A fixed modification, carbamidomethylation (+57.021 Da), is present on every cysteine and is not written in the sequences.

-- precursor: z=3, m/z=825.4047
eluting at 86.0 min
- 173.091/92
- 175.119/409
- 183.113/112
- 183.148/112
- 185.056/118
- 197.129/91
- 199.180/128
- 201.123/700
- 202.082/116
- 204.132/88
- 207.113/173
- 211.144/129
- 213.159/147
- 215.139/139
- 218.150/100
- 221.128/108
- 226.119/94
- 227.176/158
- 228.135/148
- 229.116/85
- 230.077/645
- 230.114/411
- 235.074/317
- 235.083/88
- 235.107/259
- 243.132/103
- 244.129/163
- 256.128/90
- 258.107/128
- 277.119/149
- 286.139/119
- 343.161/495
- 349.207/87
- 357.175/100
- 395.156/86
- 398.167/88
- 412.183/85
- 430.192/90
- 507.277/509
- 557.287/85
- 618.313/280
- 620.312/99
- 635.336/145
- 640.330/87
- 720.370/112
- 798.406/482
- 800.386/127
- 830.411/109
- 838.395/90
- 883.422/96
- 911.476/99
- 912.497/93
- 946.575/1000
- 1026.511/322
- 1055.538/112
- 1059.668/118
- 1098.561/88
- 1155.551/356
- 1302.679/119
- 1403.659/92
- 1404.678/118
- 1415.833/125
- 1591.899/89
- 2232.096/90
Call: NDISLEQVTATFEDLYQGTTTK
Estimated confidence: secure
Mods: none
Error: +2.5 ppm
Residues the ladder does not order: N1-D2, L5-Q7, V8-A10, T11-F12, G18-T19, T20-K22
Peaks accounted for:
202.08 a2
230.08 b2
343.16 b3
349.21 y3
357.18 int. EQV
412.18 b4-H2O
430.19 b4
507.28 y5
618.31 y6-NH3
635.34 y6
798.41 y7
800.39 b7
911.48 y8
1026.51 y9
1155.55 y10
1403.66 y12

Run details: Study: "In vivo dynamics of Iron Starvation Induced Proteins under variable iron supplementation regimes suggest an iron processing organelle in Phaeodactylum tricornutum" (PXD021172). Taxonomy: Phaeodactylum tricornutum. The sample: material: cells. Cleaved with trypsin. Instrument for these spectra: Q Exactive Plus.